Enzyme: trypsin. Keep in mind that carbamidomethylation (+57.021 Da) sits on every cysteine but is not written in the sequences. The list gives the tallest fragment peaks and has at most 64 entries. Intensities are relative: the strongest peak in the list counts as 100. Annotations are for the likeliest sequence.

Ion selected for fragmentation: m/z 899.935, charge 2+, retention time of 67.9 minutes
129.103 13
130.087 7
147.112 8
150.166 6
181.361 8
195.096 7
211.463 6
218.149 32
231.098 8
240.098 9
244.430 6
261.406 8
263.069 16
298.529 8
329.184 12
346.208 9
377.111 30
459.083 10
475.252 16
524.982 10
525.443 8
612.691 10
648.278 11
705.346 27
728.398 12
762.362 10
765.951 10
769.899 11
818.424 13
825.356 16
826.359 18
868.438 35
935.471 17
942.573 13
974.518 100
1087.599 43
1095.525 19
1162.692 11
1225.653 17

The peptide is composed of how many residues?
A total of 16 residues.

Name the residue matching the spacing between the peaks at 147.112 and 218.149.
Difference 71.037, in line with alanine (A) (residue mass 71.037).

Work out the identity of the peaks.
y1 at 147.112 | y2 at 218.149 | y3 at 346.208 | y4 at 475.252 | y6 at 705.346 | y7 at 818.424 | y9 at 974.518 | y10 at 1087.599 | b2 at 263.069 | b3 at 377.111 | b7 at 825.356 | y1-H2O at 129.103 | y1-NH3 at 130.087 | y3-NH3 at 329.184 | b6-CH4SO at 648.278 | TE internal at 231.098

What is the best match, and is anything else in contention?
M[Oxidation]DNPTHLGVITEEQAK (99%)